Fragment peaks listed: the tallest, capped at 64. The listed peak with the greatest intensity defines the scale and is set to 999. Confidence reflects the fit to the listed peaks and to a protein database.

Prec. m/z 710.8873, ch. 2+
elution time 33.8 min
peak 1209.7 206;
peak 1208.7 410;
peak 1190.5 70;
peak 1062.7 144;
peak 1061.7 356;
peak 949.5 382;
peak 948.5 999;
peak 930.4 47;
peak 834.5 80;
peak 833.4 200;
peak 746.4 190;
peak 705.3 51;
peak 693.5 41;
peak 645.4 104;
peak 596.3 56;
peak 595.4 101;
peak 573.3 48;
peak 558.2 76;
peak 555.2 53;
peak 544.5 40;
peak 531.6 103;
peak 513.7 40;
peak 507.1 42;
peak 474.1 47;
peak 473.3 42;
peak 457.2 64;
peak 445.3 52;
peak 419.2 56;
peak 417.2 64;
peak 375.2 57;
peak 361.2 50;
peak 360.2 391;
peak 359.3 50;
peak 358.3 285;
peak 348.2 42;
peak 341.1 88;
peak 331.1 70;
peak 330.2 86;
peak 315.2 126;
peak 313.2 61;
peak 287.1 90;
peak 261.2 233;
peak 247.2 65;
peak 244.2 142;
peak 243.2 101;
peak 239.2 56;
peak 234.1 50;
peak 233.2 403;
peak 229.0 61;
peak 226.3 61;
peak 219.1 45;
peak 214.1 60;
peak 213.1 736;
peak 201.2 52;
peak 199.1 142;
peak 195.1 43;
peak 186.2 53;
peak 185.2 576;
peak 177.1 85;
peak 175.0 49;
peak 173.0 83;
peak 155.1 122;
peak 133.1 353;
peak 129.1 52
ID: IVFLDSTSTVNPK
Probability: 99%
PTMs: none | Formula: C64H105N15O21 | Calculated monoisotopic mass: 1419.7609 Da | Mass error: -0.6 ppm | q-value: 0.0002 | Species: Ruminiclostridium cellulolyticum | Precursor neutral mass: 1419.760 Da
Peak labels: 129.1 y1-H2O | 185.2 a2 | 195.1 b2-H2O | 213.1 b2 | 244.2 y2 | 358.3 y3 | 359.3 y3 13C | 360.2 b3 | 361.2 b3 13C | 417.2 y8++ | 445.3 a4 | 457.2 y4 | 473.3 b4 | 531.6 y10++ | 558.2 y5 | 645.4 y6 | 746.4 y7 | 833.4 y8 | 834.5 y8 13C | 930.4 y9-H2O | 948.5 y9 | 949.5 y9 13C | 1061.7 y10 | 1062.7 y10 13C | 1190.5 y11-H2O | 1208.7 y11 | 1209.7 y11 13C

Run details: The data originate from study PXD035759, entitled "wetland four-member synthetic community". Sample conditions: organism: Ruminiclostridium cellulolyticum + Desulfovibrio vulgaris + Methanospirillum hungatei + Methanosaeta concilii; strain: H10 + Hildenborough + JF-1 + GP6; material: cells (quad-culture cell pellet); medium: modified VM medium with 10 g/L cellulose. Protease for the digest: trypsin. The instrument in this experiment was LTQ Orbitrap Elite; ions were fragmented by HCD. Fragment tolerance: 0.5 m/z.